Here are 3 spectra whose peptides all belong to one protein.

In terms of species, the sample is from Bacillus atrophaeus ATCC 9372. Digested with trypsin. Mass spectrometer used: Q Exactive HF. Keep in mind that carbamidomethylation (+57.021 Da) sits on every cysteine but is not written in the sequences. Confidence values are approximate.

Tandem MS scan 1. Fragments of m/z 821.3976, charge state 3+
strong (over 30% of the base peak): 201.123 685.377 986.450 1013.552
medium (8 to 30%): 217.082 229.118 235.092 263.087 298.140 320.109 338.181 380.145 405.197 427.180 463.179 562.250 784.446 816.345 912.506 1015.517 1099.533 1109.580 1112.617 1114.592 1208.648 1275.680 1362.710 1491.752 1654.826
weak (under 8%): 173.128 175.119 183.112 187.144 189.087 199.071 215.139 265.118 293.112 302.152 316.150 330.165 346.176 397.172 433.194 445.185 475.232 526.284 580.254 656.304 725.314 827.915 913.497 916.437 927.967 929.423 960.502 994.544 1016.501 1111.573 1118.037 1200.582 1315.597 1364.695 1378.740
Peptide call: DISEYTVYESYVTQVPLHYR [firm, 99%]
Peak identities: {"175.119": "y1", "189.087": "internal SE-CO", "199.071": "internal SE-H2O", "201.123": "a2", "217.082": "internal SE", "229.118": "b2", "265.118": "internal YT", "293.112": "internal EY", "298.140": "b3-H2O", "316.150": "b3", "330.165": "internal ISE", "338.181": "y2", "380.145": "internal SEY", "427.180": "b4-H2O", "445.185": "b4", "685.377": "y5", "784.446": "y6", "827.915": "y13++", "912.506": "y7", "927.967": "y15++", "1013.552": "y8", "1112.617": "y9", "1275.680": "y10", "1362.710": "y11", "1491.752": "y12", "1654.826": "y13"}
Apparently also in the isolation window: LTLDTIGLCGFNYR, charge 2, m/z 821.92; its peaks: b2 215.139, y6 816.345, y7 929.423, y8 986.450, y9 1099.533, y10 1200.582

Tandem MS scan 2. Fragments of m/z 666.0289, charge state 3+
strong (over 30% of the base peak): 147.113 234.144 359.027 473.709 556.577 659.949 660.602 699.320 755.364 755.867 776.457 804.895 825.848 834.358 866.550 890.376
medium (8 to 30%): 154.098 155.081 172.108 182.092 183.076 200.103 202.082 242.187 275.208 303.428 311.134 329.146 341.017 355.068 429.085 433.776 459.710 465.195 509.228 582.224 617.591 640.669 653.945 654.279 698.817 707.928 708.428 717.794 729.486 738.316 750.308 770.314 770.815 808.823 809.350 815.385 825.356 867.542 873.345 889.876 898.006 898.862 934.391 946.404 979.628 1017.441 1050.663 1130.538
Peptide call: SNNEHGVAHAIHELVLKK [firm, 99%]
Peak identities: {"147.113": "y1", "202.082": "b2", "275.208": "y2", "433.776": "y7++", "465.195": "b9-NH3++", "473.709": "b9++", "509.228": "b10++", "582.224": "b5", "698.817": "b13++", "699.320": "b13++ isotope", "707.928": "y13++", "708.428": "y13++ isotope", "729.486": "y6", "738.316": "b7", "755.364": "b14++", "755.867": "b14++ isotope", "776.457": "y14++", "804.895": "b15++", "809.350": "b8", "866.550": "y7", "898.006": "y16++", "946.404": "b9", "979.628": "y8", "1017.441": "b10", "1050.663": "y9", "1130.538": "b11"}

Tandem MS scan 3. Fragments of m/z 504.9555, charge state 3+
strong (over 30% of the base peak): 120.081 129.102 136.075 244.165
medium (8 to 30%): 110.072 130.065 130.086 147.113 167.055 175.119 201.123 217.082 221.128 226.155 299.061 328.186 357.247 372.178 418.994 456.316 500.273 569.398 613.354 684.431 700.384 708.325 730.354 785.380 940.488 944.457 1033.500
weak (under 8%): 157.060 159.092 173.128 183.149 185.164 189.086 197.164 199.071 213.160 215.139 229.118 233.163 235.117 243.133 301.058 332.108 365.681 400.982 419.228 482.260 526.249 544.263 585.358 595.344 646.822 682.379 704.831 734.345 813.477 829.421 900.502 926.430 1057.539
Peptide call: KLEEISEDIVIPK [firm, 99%]
Peak identities: {"129.102": "y1-H2O", "130.086": "y1-NH3", "147.113": "y1", "173.128": "internal IS-CO", "185.164": "internal IV-CO", "189.086": "internal SE-CO", "199.071": "internal SE-H2O", "201.123": "internal IS", "213.160": "internal IV", "215.139": "internal LE-CO", "217.082": "internal SE", "226.155": "y2-H2O", "229.118": "internal DI", "243.133": "internal LE", "244.165": "y2", "328.186": "internal DIV", "332.108": "internal SED", "357.247": "y3", "372.178": "internal LEE", "456.316": "y4", "482.260": "b4-H2O", "500.273": "b4", "569.398": "y5", "585.358": "a5", "595.344": "b5-H2O", "613.354": "b5", "682.379": "b6-H2O", "684.431": "y6", "700.384": "b6", "813.477": "y7", "829.421": "b7", "900.502": "y8", "926.430": "b8-H2O", "944.457": "b8", "1057.539": "b9"}

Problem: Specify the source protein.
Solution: Hydrolase (BATR1942_17785, A0ABM5M2R7).

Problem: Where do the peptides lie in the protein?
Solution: DISEYTVYESYVTQVPLHYR (120-139), KLEEISEDIVIPK (140-152), SNNEHGVAHAIHELVLKK (253-270).

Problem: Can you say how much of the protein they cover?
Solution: 19% coverage, from 51 of 270 residues.